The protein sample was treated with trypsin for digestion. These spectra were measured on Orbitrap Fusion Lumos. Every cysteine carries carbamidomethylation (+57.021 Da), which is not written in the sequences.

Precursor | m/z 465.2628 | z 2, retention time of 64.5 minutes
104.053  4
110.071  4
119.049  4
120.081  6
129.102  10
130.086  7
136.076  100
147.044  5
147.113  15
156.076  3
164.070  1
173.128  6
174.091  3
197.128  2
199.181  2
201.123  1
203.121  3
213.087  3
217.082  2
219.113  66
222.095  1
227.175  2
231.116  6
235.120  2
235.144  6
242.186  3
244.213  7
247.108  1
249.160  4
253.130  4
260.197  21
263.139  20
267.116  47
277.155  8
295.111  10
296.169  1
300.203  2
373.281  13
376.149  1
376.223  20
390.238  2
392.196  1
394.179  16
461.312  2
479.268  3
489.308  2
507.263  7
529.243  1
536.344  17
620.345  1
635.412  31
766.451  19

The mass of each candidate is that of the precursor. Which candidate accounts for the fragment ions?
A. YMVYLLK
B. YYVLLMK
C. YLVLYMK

Candidate A: YMVYLLK. The b and y ions that match come to 8 for A, 2 for B and 5 for C.

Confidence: high
Peak annotations: imm M = 104.053, y1-18 = 129.102, y1-17 = 130.086, imm Y = 136.076, y1 = 147.113, int(LL-28) = 199.181, int(MV-28) = 203.121, int(LL) = 227.175, int(MV) = 231.116, int(VY-28) = 235.144, y2-18 = 242.186, int(YL-28) = 249.160, y2 = 260.197, int(VY) = 263.139, a2 = 267.116, int(YL) = 277.155, b2 = 295.111, y3 = 373.281, int(VYL) = 376.223, int(YLL) = 390.238, b3 = 394.179, int(VYLL) = 489.308, int(MVYL) = 507.263, y4 = 536.344, y5 = 635.412, y6 = 766.451